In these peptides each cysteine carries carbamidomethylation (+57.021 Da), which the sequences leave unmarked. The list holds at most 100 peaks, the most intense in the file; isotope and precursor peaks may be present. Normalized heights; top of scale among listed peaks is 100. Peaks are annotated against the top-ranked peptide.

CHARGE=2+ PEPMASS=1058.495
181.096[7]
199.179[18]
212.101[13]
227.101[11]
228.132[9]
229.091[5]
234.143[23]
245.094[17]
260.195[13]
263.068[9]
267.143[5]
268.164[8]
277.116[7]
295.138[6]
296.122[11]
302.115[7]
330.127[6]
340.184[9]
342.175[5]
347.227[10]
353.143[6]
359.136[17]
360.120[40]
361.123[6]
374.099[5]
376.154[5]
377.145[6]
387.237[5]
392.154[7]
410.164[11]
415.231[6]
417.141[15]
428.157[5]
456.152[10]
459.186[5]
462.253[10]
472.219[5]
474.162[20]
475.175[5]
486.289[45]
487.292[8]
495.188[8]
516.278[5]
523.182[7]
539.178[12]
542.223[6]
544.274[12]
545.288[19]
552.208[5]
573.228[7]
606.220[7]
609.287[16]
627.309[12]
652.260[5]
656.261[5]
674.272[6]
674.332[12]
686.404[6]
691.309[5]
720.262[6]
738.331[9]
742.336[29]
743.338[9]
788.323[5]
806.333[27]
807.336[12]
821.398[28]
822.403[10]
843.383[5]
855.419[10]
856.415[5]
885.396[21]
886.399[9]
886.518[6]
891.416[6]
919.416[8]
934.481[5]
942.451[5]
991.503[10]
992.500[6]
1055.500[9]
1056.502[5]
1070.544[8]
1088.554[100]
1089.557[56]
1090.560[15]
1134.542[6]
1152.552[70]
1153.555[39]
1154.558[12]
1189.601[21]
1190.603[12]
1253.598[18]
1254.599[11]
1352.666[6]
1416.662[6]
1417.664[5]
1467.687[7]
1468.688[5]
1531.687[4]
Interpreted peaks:
m/z 234.14: y2
m/z 347.23: y3
m/z 462.25: y4
m/z 609.29: y5
m/z 738.33: y6
m/z 885.40: y7
m/z 1055.50: y9
m/z 1152.55: y10
m/z 1253.60: y11
m/z 627.31: y11++
m/z 1416.66: y12
m/z 1531.69: y13
m/z 545.29: y5-CH4SO
m/z 674.33: y6-CH4SO
m/z 821.40: y7-CH4SO
m/z 934.48: y8-CH4SO
m/z 991.50: y9-CH4SO
m/z 1088.55: y10-CH4SO
m/z 1134.54: y10-H2O
m/z 1189.60: y11-CH4SO
m/z 1352.67: y12-CH4SO
m/z 1467.69: y13-CH4SO
m/z 199.18: a2
m/z 212.10: int GGP
m/z 228.13: int IGG
m/z 268.16: int PGI
m/z 302.12: int GPM(ox)
m/z 359.14: int GGPM(ox)
m/z 360.12: int PM(ox)D
m/z 376.15: int M(ox)DI
m/z 415.23: int PGIF
m/z 417.14: int GPM(ox)D
m/z 523.18: int PM(ox)DY
m/z 539.18: int FEM(ox)D
m/z 544.27: int PGIFE
m/z 691.31: int PGIFEM(ox)
m/z 361.12: int PM(ox)D isotope
m/z 822.40: y7-CH4SO isotope
m/z 886.40: y7 isotope
m/z 992.50: y9-CH4SO isotope
m/z 1056.50: y9 isotope
m/z 1089.56: y10-CH4SO isotope
m/z 1090.56: y10-CH4SO 2nd isotope
m/z 1153.56: y10 isotope
m/z 1154.56: y10 2nd isotope
m/z 1190.60: y11-CH4SO isotope
m/z 1254.60: y11 isotope
m/z 1417.66: y12 isotope
m/z 1468.69: y13-CH4SO isotope
Plausible peptides:
1. LIGGPM(ox)DYTPGIFEM(ox)DISK, probability 0.99
PTMs: oxidation on M6 and oxidation on M15 | Elemental formula: C94H146N20O31S2 | Calculated monoisotopic mass: 2114.9904 Da | Matched intensity: 63% | Residues the ladder does not order: L1-M6, G11-I12, S18-K19

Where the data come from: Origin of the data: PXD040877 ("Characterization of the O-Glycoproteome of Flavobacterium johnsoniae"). Organism: Flavobacterium johnsoniae UW101. Sample details: strain: UW101; material: soluble fraction; extract: SDS-PAGE gel bands, trypsin digest. For digestion, trypsin was used. Data were collected on Orbitrap Fusion Lumos.